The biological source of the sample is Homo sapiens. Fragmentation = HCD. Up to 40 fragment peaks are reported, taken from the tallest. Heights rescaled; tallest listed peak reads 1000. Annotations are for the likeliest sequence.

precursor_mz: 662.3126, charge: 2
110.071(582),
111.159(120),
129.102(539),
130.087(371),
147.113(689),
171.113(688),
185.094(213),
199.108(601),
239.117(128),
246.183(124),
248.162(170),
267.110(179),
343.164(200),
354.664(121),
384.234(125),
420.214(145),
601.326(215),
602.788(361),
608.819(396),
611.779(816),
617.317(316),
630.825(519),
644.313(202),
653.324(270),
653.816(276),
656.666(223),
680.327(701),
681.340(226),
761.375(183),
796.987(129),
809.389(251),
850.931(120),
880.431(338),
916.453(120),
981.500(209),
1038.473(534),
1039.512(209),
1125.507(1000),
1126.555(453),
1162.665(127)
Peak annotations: 147.113 [y1 +K], 248.162 [y2 +T], 420.214 [y4 +DG], 680.327 [y6 +PY], 1038.473 [y10], 1125.507 [y11 +S], 611.779 [y12^2 +P], 199.108 [b2 +TP], 343.164 [b4 +SG], 129.102 [y1-H2O], 130.087 [y1-NH3], 602.788 [y12-H2O^2], 171.113 [a2], 185.094 [internal PS]
Hits:
1) TPSGTAEPYDGTK (prob. 0.90)
Modifications: none
Precursor mass error: +8.8 ppm
Share of listed intensity explained: 53%
Source protein: BSD domain-containing protein 1 (BSDC1, Q9NW68)
Organism: Homo sapiens
Order taken from the database: T5-E7, P8-Y9, D10-G11